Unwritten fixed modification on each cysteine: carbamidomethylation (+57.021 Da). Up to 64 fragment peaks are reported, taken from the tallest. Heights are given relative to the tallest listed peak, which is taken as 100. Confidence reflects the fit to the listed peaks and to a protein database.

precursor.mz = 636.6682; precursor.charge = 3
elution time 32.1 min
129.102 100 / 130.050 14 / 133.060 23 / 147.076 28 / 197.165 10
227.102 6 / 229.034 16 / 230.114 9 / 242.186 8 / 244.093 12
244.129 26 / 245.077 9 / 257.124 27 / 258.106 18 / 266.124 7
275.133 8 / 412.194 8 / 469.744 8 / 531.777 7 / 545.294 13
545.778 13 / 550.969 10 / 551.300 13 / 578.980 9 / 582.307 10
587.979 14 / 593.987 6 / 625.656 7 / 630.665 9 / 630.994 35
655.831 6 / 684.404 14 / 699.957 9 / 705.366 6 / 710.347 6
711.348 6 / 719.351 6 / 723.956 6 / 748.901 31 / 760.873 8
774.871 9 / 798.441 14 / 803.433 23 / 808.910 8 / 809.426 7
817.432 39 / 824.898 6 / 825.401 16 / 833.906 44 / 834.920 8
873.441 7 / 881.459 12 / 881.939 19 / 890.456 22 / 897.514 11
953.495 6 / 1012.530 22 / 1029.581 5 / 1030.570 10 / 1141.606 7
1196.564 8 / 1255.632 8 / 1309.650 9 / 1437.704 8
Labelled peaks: 130.050 [y1-NH3] | 147.076 [y1] | 230.114 [internal-TQ] | 242.186 [b2] | 257.124 [y2-H2O] | 258.106 [y2-NH3] | 266.124 [internal-QH] | 275.133 [y2] | 412.194 [y3] | 469.744 [y7++] | 630.665 [prec-H2O+++] | 630.994 [prec-NH3+++] | 710.347 [y11-H2O++] | 719.351 [y11++] | 748.901 [b12++] | 774.871 [y12-NH3++] | 808.910 [b13-NH3++] | 809.426 [y6] | 817.432 [b13++] | 824.898 [y13-H2O++] | 825.401 [y13-NH3++] | 833.906 [y13++] | 881.459 [b14++] | 881.939 [y14-NH3++] | 890.456 [y14++] | 953.495 [b8-NH3] | 1196.564 [y9] | 1309.650 [y10] | 1437.704 [y11]
Peptide: KLTQQLEEERIQHQQ
Reliability: 99%
Mods: none
Chemical formula: C80H134N26O28
Theoretical neutral mass: 1906.9861 Da
Precursor mass error: -1.7 ppm
Intensity explained: 48%
Bonds covered: 10 of 14
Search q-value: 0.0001
Order not shown by the fragments: T3-Q4, R10-Q12

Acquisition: The sample analysed here came from Homo sapiens. Conditions of this sample: material: frontal cortex; clinical group: Alzheimer's disease. Digestion was done with Lys-N. Instrument = Orbitrap Eclipse; fragmentation = HCD.